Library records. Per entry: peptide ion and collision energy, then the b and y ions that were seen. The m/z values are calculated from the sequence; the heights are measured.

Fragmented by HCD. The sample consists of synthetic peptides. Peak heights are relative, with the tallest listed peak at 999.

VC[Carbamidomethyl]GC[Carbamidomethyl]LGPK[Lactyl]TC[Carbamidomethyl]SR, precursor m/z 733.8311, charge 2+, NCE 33
175.119  240 y1+
262.151  36 y2+
317.128  553 b3+
439.213  78 y7++
877.420  999 y7+

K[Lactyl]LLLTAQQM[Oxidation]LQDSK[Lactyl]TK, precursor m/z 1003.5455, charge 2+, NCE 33
147.113  42 y1+
248.160  114 y2+
314.207  729 b2+
427.292  999 b3+
448.277  79 y3+
535.309  250 y4+
540.376  68 b4+
641.423  46 b5+
650.336  219 y5+
778.394  182 y6+
891.478  114 y7+
968.578  30 b8+
1038.514  122 y8+
1166.572  155 y9+
1294.631  105 y10+
1365.668  245 y11+
1466.716  321 y12+
1579.800  116 y13+
1692.884  90 y14+

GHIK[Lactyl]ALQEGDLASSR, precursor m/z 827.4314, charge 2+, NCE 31
175.119  730 y1+
195.088  914 b2+
262.151  177 y2+
308.172  463 b3+
420.220  999 y4+
508.288  282 b4+
533.304  273 y5+
573.791  119 y11++
648.331  134 y6+
692.409  116 b6+
705.353  290 y7+
834.395  248 y8+
962.454  134 y9+
1075.538  87 y10+
1121.559  19 b10+
1146.575  475 y11+
1346.691  325 y12+
1459.775  19 y13+

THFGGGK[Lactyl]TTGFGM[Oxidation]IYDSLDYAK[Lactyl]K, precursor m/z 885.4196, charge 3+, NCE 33
147.113  157 y1+
239.114  457 b2+
347.229  524 y2+
379.185  17 b7++
386.182  207 b3+
418.266  361 y3+
443.204  48 b4+
500.225  58 b5+
508.743  36 b10++
557.247  63 b6+
581.329  403 y4+
582.278  49 b11++
587.785  21 y9++
610.788  193 b12++
684.306  129 b13++
696.356  354 y5+
717.845  13 y11++
740.848  21 b14++
757.363  300 b7+
809.440  181 y6+
822.380  25 b15++
848.400  45 y14++
858.410  169 b8+
896.472  451 y7+
959.458  109 b9+
1011.499  711 y8+
1016.480  294 b10+
1037.465  26 b19++
1106.528  13 y19++
1163.548  210 b11+
1174.563  999 y9+
1220.569  332 b12+
1287.647  320 y10+
1367.605  267 b13+
1434.682  34 y11+
1480.689  63 b14+
1491.704  96 y12+
1695.793  17 y14+

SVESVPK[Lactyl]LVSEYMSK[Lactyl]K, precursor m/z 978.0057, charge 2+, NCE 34
147.113  218 y1+
187.108  975 b2+
316.150  354 b3+
347.229  267 y2+
403.182  227 b4+
434.261  238 y3+
565.301  199 y4+
727.384  382 y11++
728.365  320 y5+
857.407  108 y6+
944.439  549 y7+
1043.508  297 y8+
1156.592  320 y9+
1356.708  114 y10+
1453.761  999 y11+

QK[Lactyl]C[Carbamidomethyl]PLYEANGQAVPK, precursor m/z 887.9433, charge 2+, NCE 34
147.113  242 y1+
244.166  999 y2+
329.182  483 b2+
343.234  74 y3+
414.271  63 y4+
599.351  56 y6+
784.431  100 y8+
913.474  220 y9+
1076.537  226 y10+
1286.674  490 y12+

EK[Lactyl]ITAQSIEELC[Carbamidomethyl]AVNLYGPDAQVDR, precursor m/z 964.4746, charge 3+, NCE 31
175.119  288 y1+
195.111  1 y3++
259.140  6 y4++
290.146  72 y2+
330.166  401 b2+
389.214  80 y3+
400.698  74 y7++
415.716  45 b7++
429.209  25 y8++
443.250  175 b3+
472.258  34 b8++
510.741  23 y9++
517.273  61 y4+
536.780  145 b9++
544.298  89 b4+
567.283  5 y10++
588.310  323 y5+
601.301  129 b10++
615.335  89 b5+
624.304  9 y11++
657.843  80 b11++
703.337  48 y6+
709.357  6 y13++
743.393  93 b6+
800.390  448 y7+
822.911  20 b14++
830.425  103 b7+
857.411  999 y8+
943.509  58 b8+
974.957  1 y17++
1018.006  2 b17++
1020.474  756 y9+
1046.517  9 b18++
1072.552  40 b9+
1075.015  4 y19++
1133.559  132 y10+
1201.595  107 b10+
1247.601  311 y11+
1252.105  3 b22++
1314.679  64 b11+
1346.670  87 y12+
1359.152  23 b24++
1417.707  35 y13+
1474.709  35 b12+

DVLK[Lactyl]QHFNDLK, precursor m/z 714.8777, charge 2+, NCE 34
147.113  999 y1+
215.103  988 b2+
260.197  727 y2+
328.187  434 b3+
375.224  65 y3+
489.267  149 y4+
551.288  171 y8++
607.830  223 y9++
636.335  342 y5+
773.394  418 y6+
901.453  286 y7+
940.489  80 b7+
1101.569  370 y8+
1169.559  392 b9+
1214.653  238 y9+
1282.643  80 b10+

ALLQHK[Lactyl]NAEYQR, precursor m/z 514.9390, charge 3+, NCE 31
175.119  739 y1+
185.128  579 b2+
233.624  108 y3++
298.145  24 y4++
303.178  191 y2+
390.685  32 y6++
426.271  8 b4+
439.248  92 b7++
466.241  658 y3+
474.767  36 b8++
559.273  875 y8++
563.330  3 b5+
595.283  415 y4+
623.302  101 y9++
666.321  211 y5+
679.844  999 y10++
736.386  124 y11++
763.446  43 b6+
780.363  435 y6+
877.489  37 b7+
948.526  16 b8+
980.480  329 y7+
1077.569  17 b9+
1117.538  169 y8+
1245.597  15 y9+

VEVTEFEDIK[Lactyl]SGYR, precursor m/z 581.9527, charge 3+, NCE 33
175.119  154 y1+
229.118  370 b2+
241.622  14 y4++
328.187  81 b3+
338.182  52 y2+
341.680  99 y5++
395.204  221 y3+
398.222  41 y6++
429.234  66 b4+
482.236  999 y4+
558.277  116 b5+
682.352  880 y5+
705.345  60 b6+
795.436  182 y6+
834.388  38 b7+
910.463  249 y7+
949.415  80 b8+
1039.505  91 y8+
1186.574  68 y9+
1315.616  42 y10+
1416.664  12 y11+

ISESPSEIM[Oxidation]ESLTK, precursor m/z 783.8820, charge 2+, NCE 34
147.113  352 y1+
201.123  516 b2+
248.160  254 y2+
330.166  166 b3+
417.198  120 b4+
448.277  137 y4+
575.787  654 y10++
577.319  136 y5+
619.303  113 y11++
724.355  407 y6+
837.439  235 y7+
966.481  169 y8+
1053.513  361 y9+
1150.566  999 y10+
1237.598  375 y11+
1366.641  93 y12+
1453.673  135 y13+

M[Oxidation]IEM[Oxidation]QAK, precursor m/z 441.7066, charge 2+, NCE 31
147.113  290 y1+
218.150  168 y2+
261.127  177 b2+
346.208  160 y3+
368.189  140 y6++
390.169  194 b3+
493.244  344 y4+
537.205  44 b4+
622.286  999 y5+
665.263  9 b5+
735.371  182 y6+
736.300  4 b6+